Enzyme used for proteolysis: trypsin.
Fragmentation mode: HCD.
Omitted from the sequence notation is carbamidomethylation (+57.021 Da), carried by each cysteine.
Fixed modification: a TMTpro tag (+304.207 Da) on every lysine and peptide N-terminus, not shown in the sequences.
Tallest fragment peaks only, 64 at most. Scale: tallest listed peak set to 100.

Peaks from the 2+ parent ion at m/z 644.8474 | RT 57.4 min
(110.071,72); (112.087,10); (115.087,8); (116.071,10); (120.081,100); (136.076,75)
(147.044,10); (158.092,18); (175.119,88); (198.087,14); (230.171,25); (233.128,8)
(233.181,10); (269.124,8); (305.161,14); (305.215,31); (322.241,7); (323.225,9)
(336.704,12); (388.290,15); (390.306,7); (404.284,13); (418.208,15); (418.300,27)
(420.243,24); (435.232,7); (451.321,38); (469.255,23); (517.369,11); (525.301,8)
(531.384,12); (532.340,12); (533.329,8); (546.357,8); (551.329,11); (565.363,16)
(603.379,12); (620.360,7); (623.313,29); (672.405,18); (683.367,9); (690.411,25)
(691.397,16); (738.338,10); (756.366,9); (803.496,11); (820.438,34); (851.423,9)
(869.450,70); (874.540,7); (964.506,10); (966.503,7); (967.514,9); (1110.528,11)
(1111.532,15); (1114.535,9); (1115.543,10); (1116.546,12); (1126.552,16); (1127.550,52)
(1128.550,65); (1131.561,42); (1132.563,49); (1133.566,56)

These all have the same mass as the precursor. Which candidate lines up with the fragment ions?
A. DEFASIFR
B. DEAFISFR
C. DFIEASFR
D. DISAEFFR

D (DISAEFFR). Tally of matched b and y ions: 5 for A, 5 for B, 5 for C and 11 for D.

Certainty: very high
Peak labels: 112.087 is imm(R-NH3), 120.081 is imm(F), 158.092 is y1-NH3, 175.119 is y1, 305.161 is y2-NH3, 305.215 is tag ion, 420.243 is b1, 435.232 is y7 2+, 469.255 is y3, 533.329 is b2, 620.360 is b3, 691.397 is b4, 756.366 is y6, 820.438 is b5, 869.450 is y7, 967.514 is b6